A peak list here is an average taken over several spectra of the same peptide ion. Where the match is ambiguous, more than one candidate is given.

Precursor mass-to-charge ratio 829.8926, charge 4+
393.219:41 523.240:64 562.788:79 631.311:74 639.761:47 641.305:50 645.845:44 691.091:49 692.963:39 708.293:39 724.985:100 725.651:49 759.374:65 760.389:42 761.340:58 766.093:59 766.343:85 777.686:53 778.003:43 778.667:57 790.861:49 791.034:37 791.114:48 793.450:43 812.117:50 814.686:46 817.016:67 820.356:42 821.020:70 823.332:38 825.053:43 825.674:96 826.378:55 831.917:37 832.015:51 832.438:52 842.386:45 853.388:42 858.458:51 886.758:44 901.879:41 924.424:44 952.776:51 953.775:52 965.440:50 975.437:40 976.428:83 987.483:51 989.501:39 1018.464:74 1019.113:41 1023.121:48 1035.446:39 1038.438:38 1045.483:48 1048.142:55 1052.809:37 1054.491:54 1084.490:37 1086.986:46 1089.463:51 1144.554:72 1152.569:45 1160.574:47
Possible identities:
#1 GVVHAC(+57.02)HAGGVVHC(+57.02)LEGWEHHEVGALEVDR (0.90)
Modified residues: carbamidomethylation on C6 and carbamidomethylation on C14
Molecular formula: C142H214N46O43S2
Share of listed intensity explained: 39%
Backbone bonds with an ion: 15 of 29
Residues the ladder does not order: G1-V2, A5-H7, A8-G10, C14-E16, G17-E19, G24-D29
Annotation:
393.22,b4
523.24,b11 2+
562.79,y10 2+
631.31,y11 2+
641.31,b13 2+
724.99,y18 3+
761.34,b7
766.09,y27 4+
766.34,y27 4+ 13C
790.86,y28 4+
791.03,y20 3+
791.11,y28 4+ 13C
820.36,b22 3+
842.39,b16 2+
853.39,b23 3+
858.46,y8
975.44,y26 3+
987.48,y9
1018.46,y17 2+
1045.48,b11
1048.14,b29 3+
1086.99,y18 2+
1144.55,b12

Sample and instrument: Taxon: Zea mays. The fragmentation method was CID.